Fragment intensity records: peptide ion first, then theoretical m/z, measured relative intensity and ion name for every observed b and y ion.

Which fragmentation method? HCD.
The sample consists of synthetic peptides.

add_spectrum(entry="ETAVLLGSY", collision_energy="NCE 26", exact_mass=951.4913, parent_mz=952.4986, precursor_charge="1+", moz=np.array([182.0812, 231.0975, 269.1132, 302.1347, 326.1347, 401.2031, 439.2187, 514.2871, 552.3028, 627.3712, 651.3712, 684.3926, 722.4083, 771.4247]), ab=np.array([0.04, 0.02, 0.06, 0.13, 0.08, 0.56, 0.14, 1.00, 0.40, 0.58, 0.08, 0.22, 0.02, 0.35]), label=["y1", "b2", "y2", "b3", "y3", "b4", "y4", "b5", "y5", "b6", "y6", "b7", "y7", "b8"])

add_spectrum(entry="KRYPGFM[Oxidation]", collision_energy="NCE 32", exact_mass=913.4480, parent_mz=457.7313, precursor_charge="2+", moz=np.array([166.0532, 285.2033, 301.6741, 313.1216, 370.1431, 375.2083, 393.6838, 448.2667, 467.1959, 545.3195, 602.3409, 630.2592, 749.4093, 786.3604]), ab=np.array([1.00, 0.16, 0.07, 0.19, 0.03, 0.21, 0.02, 0.13, 0.19, 0.04, 0.44, 0.04, 0.56, 0.18]), label=["y1", "b2", "b5^2", "y2", "y3", "b6^2", "y6^2", "b3", "y4", "b4", "b5", "y5", "b6", "y6"])

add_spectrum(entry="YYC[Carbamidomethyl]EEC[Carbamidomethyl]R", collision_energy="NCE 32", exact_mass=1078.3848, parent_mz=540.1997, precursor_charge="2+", moz=np.array([175.1190, 327.1339, 335.1496, 377.1364, 458.6680, 464.1922, 487.1646, 593.2348, 753.2654, 916.3287]), ab=np.array([0.03, 0.07, 0.11, 0.06, 0.05, 0.11, 0.02, 0.23, 1.00, 0.25]), label=["y1", "b2", "y2", "y5^2", "y6^2", "y3", "b3", "y4", "y5", "y6"])

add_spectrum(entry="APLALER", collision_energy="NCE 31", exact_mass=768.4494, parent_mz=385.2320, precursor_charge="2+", moz=np.array([169.0972, 175.1190, 282.1812, 304.1616, 349.7134, 353.2183, 417.2456, 488.2827, 601.3668, 698.4196]), ab=np.array([0.24, 0.25, 0.10, 0.04, 0.36, 0.02, 0.19, 1.00, 0.93, 0.12]), label=["b2", "y1", "b3", "y2", "y6^2", "b4", "y3", "y4", "y5", "y6"])

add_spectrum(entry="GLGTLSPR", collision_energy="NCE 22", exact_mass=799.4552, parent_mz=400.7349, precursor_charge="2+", moz=np.array([171.1128, 228.1343, 236.6475, 272.1717, 287.1714, 315.6821, 329.1819, 359.2037, 372.2242, 442.2660, 472.2878, 573.3355, 630.3569]), ab=np.array([0.29, 0.05, 0.01, 0.04, 0.01, 0.02, 0.06, 0.20, 0.01, 0.01, 0.25, 0.10, 1.00]), label=["b2", "b3", "y4^2", "y2", "y5^2", "y6^2", "b4", "y3", "y7^2", "b5", "y4", "y5", "y6"])

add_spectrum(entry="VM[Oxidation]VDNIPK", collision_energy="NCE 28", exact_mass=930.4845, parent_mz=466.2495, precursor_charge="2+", moz=np.array([147.1128, 244.1656, 247.1111, 346.1795, 357.2496, 416.7153, 461.2065, 471.2926, 575.2494, 586.3195, 685.3879, 688.3334, 785.3862, 832.4233]), ab=np.array([0.06, 0.83, 0.31, 0.04, 0.03, 0.21, 0.02, 0.10, 0.08, 0.22, 1.00, 0.09, 0.01, 0.42]), label=["y1", "y2", "b2", "b3", "y3", "y7^2", "b4", "y4", "b5", "y5", "y6", "b6", "b7", "y7"])

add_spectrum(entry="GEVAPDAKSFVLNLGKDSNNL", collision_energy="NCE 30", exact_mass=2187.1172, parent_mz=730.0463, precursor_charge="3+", moz=np.array([132.1019, 187.0713, 246.1448, 286.1397, 357.1768, 454.2296, 487.7487, 501.7482, 551.2824, 640.2937, 664.8459, 690.3417, 721.3879, 747.3632, 768.3887, 810.4412, 855.4207, 860.4472, 871.4596, 916.4811, 951.9996, 974.4902, 1001.5338, 1002.4891, 1087.5742, 1101.5575, 1186.6426, 1214.6416, 1328.6844]), ab=np.array([0.23, 0.66, 0.11, 1.00, 0.31, 0.05, 0.03, 0.03, 0.03, 0.03, 0.05, 0.06, 0.07, 0.42, 0.03, 0.07, 0.03, 0.17, 0.03, 0.28, 0.08, 0.18, 0.03, 0.12, 0.10, 0.13, 0.03, 0.06, 0.04]), label=["y1", "b2", "y2", "b3", "b4", "b5", "y9^2", "b10^2", "b11^2", "b7", "b13^2", "y6", "b14^2", "y7", "b8", "y15^2", "b9", "y8", "b17^2", "y17^2", "y18^2", "y9", "y19^2", "b10", "y10", "b11", "y11", "b12", "b13"])

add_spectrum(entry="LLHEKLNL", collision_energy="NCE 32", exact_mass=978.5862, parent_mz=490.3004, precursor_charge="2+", moz=np.array([132.1019, 227.1754, 246.1448, 364.2343, 377.2163, 424.7531, 433.7584, 487.3239, 493.2769, 616.3665, 621.3719, 734.4559, 753.4254, 848.4988, 866.5094]), ab=np.array([0.14, 0.07, 0.06, 0.14, 1.00, 0.03, 0.33, 0.10, 0.07, 0.16, 0.07, 0.08, 0.32, 0.02, 0.06]), label=["y1", "b2", "y2", "b3", "y6^2", "b7^2", "y7^2", "y4", "b4", "y5", "b5", "b6", "y6", "b7", "y7"])

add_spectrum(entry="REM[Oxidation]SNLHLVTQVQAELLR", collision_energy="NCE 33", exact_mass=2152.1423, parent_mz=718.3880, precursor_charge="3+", moz=np.array([175.1190, 288.2030, 401.2871, 442.7058, 499.2478, 530.3297, 548.7820, 599.3058, 601.3668, 634.2614, 663.3351, 703.9094, 712.8694, 729.4254, 747.3454, 776.8987, 812.4172, 828.4938, 876.9385, 884.4043, 956.5524, 997.4884, 1057.6000, 1096.5568, 1156.6685, 1269.7526]), ab=np.array([0.13, 0.02, 0.06, 1.00, 0.46, 0.04, 0.18, 0.07, 0.11, 0.09, 0.08, 0.03, 0.04, 0.25, 0.59, 0.01, 0.02, 0.25, 0.01, 0.13, 0.21, 0.03, 0.61, 0.01, 0.37, 0.17]), label=["y1", "y2", "y3", "b7^2", "b8^2", "y4", "b9^2", "b10^2", "y5", "b5", "b11^2", "y12^2", "b12^2", "y6", "b6", "b13^2", "b14^2", "y7", "b15^2", "b7", "y8", "b8", "y9", "b9", "y10", "y11"])

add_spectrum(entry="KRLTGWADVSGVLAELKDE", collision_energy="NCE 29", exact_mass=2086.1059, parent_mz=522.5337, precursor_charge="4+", moz=np.array([148.0604, 263.0874, 352.6767, 391.1823, 409.2187, 464.7536, 504.2664, 514.2878, 557.8038, 586.3146, 633.3090, 635.8488, 647.3582, 692.3908, 704.3461, 727.9094, 742.4359, 792.4307, 813.4730, 817.4302, 928.4999, 1171.6218]), ab=np.array([0.11, 0.02, 0.05, 0.17, 0.11, 0.07, 0.26, 0.07, 0.04, 0.72, 0.31, 1.00, 0.02, 0.22, 0.44, 0.06, 0.03, 0.03, 0.02, 0.12, 0.03, 0.04]), label=["y1", "y2", "y6^2", "y3", "y7^2", "b8^2", "y4", "b9^2", "b10^2", "b11^2", "y5", "b12^2", "b18^3", "b13^2", "y6", "b14^2", "b6", "b15^2", "b7", "y7", "b8", "b11"])

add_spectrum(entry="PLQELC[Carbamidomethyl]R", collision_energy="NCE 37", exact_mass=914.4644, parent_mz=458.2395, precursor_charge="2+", moz=np.array([175.1190, 211.1441, 335.1496, 339.2027, 448.2337, 468.2453, 577.2762, 705.3348, 818.4189]), ab=np.array([0.48, 0.26, 0.19, 0.07, 0.45, 0.02, 0.54, 1.00, 0.94]), label=["y1", "b2", "y2", "b3", "y3", "b4", "y4", "y5", "y6"])

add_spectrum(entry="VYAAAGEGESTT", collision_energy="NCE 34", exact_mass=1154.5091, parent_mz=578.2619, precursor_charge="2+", moz=np.array([120.0655, 221.1132, 263.1390, 308.1452, 334.1761, 405.2133, 476.2504, 494.2093, 533.2719, 662.3144, 680.2733, 719.3359, 751.3104, 848.3785]), ab=np.array([0.77, 0.33, 1.00, 0.04, 0.63, 0.18, 0.09, 0.04, 0.08, 0.08, 0.03, 0.05, 0.03, 0.04]), label=["y1", "y2", "b2", "y3", "b3", "b4", "b5", "y5", "b6", "b7", "y7", "b8", "y8", "b9"])

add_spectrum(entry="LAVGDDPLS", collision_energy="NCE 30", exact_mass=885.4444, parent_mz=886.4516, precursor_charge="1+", moz=np.array([185.1284, 219.1339, 284.1969, 316.1867, 341.2183, 431.2137, 456.2453, 571.2722, 603.2620, 668.3250, 702.3304, 773.3676, 781.4091]), ab=np.array([0.30, 0.06, 0.14, 1.00, 0.05, 0.17, 0.09, 0.29, 0.06, 0.08, 0.32, 0.04, 0.10]), label=["b2", "y2", "b3", "y3", "b4", "y4", "b5", "b6", "y6", "b7", "y7", "y8", "b8"])

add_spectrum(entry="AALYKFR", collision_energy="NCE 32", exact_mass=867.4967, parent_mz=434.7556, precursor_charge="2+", moz=np.array([143.0815, 175.1190, 256.1656, 307.1765, 322.1874, 363.7185, 399.2371, 450.2823, 613.3456, 726.4297, 797.4669]), ab=np.array([0.13, 0.40, 0.08, 0.10, 0.16, 0.17, 0.19, 0.48, 1.00, 0.43, 0.11]), label=["b2", "y1", "b3", "y4^2", "y2", "y5^2", "y6^2", "y3", "y4", "y5", "y6"])